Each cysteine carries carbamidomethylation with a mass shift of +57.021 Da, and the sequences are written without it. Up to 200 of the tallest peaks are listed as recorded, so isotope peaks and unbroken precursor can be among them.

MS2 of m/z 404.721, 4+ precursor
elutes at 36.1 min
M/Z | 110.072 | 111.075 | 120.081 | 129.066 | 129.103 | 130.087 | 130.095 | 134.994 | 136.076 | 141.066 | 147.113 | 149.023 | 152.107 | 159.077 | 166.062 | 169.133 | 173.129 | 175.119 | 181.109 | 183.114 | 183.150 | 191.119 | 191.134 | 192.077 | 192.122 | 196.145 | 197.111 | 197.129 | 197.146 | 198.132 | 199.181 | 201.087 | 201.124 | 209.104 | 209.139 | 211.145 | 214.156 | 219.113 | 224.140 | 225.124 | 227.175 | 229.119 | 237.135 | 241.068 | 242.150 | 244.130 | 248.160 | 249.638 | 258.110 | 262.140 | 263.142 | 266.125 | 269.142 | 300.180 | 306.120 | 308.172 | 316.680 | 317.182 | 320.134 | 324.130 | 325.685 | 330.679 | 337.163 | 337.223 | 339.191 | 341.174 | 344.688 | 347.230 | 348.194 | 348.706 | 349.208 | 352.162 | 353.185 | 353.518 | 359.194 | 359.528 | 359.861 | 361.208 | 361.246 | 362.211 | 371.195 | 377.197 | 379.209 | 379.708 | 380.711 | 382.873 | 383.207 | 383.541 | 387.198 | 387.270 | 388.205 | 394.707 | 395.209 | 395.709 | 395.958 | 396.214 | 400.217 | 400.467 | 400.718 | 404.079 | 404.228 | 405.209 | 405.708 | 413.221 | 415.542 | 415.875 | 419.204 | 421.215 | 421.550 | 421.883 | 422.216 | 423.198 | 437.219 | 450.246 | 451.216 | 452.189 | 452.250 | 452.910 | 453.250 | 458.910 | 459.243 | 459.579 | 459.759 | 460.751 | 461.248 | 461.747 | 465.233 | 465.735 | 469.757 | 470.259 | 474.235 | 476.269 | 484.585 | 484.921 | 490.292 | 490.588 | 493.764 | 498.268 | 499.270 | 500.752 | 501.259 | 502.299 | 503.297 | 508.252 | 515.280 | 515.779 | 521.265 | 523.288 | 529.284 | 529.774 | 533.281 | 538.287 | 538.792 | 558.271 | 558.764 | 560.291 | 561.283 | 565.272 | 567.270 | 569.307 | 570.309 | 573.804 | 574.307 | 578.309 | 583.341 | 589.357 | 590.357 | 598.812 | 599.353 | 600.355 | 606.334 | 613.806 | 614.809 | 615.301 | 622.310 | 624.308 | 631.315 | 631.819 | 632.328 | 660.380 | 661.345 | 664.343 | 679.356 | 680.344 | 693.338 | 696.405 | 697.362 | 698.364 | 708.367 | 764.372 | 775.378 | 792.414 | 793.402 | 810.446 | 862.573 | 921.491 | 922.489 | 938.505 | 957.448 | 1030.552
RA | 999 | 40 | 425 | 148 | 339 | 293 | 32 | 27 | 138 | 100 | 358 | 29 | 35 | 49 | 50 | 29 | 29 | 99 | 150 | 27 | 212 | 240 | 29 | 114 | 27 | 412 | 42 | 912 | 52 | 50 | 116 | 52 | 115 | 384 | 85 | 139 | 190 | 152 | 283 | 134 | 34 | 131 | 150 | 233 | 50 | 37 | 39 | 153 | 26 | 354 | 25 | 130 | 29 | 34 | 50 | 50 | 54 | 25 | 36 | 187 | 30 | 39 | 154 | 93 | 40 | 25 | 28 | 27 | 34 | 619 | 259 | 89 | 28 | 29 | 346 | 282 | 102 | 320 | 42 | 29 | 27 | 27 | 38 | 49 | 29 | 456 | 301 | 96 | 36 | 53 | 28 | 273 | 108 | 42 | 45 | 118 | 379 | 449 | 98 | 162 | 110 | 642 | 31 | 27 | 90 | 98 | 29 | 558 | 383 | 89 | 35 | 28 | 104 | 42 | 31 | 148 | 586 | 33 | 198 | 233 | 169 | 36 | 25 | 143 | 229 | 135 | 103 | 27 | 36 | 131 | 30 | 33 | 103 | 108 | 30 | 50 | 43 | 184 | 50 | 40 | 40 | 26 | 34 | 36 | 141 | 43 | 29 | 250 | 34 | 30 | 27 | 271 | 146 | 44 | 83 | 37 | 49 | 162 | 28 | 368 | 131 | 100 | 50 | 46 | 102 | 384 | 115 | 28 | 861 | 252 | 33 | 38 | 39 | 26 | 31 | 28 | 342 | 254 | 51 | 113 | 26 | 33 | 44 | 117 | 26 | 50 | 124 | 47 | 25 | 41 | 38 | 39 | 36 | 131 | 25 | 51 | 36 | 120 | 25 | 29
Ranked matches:
  QLIDAHQLQAHVDK, very strong, 99%
Modified residues: none
Formula: C70H114N22O22
Calculated monoisotopic mass: 1614.8478 Da
Share of listed intensity explained: 57%
Bonds covered: 12 of 13
Taxon: Homo sapiens
Measured neutral mass: 1614.855 Da
Explained peaks:
110.07: imm(H)
111.08: imm(H) 13C
129.10: y1-H2O
130.09: y1-NH3
147.11: y1
181.11: y3++
199.18: int. LI-CO
201.12: int. ID-CO
209.10: int. AH
209.14: int. HV-CO
214.16: a2
224.14: b2-H2O
225.12: b2-NH3
227.18: int. LI
229.12: int. ID
237.14: int. HV
242.15: b2
244.13: y2-H2O
249.64: y4++
262.14: y2
263.14: y2 13C
266.13: int. HQ
308.17: int. AHV
324.13: int. DAH
330.68: b6-H2O++
337.16: int. AHQ
337.22: b3-H2O
352.16: int. HVD
359.19: y9+++
359.53: y9+++ 13C
359.86: y9+++ 13C2
361.21: y3
362.21: y3 13C
379.21: int. HQL
382.87: y10+++
383.21: y10+++ 13C
383.54: y10+++ 13C2
394.71: b7-H2O++
395.21: b7-H2O++ 13C
395.71: b7-H2O++ 13C2
400.22: parent-H2O++++
400.47: parent-NH3++++
400.72: parent-NH3++++ 13C
421.22: y11+++
421.55: y11+++ 13C
421.88: y11+++ 13C2
422.22: y11+++ 13C3
423.20: int. AHVD
450.25: int. AHQL
452.19: int. DAHQ
452.25: b12+++
458.91: y12+++
459.24: y12+++ 13C
459.58: y12+++ 13C2
460.75: y8-H2O++
461.25: y8-NH3++
461.75: y8-NH3++ 13C
469.76: y8++
470.26: b4
490.59: b13+++
498.27: y4
499.27: y4 13C
515.28: b9-H2O++
515.78: b9-H2O++ 13C
523.29: b5-H2O
529.28: y9-H2O++
529.77: y9-NH3++
538.29: y9++
538.79: y9++ 13C
569.31: y5
570.31: y5 13C
573.80: y10++
574.31: y10++ 13C
622.31: y11-H2O++
631.32: y11++
631.82: y11++ 13C
679.36: y6-H2O
680.34: y6-NH3
697.36: y6
698.36: y6 13C
810.45: y7
921.49: y8-NH3
922.49: y8-NH3 13C
938.51: y8

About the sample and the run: The sample was taken from Homo sapiens. Which fragmentation method? HCD.